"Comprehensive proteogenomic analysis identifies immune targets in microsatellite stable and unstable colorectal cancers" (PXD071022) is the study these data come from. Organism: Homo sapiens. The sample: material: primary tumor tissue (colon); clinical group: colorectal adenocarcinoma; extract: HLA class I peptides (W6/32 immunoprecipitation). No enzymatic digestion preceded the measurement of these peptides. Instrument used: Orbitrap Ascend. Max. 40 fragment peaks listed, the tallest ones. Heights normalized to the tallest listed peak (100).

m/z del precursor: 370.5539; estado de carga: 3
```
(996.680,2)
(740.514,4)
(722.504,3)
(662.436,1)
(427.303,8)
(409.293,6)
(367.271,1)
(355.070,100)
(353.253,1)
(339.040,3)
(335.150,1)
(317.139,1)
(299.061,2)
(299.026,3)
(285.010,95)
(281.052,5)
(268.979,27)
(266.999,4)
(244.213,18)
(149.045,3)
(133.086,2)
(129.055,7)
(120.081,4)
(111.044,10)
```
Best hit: FVSNLVKRF
Estimated confidence: 0.60
Alternatives: none
Peak annotations:
ion	m/z
imm. F	120.081
y5	662.436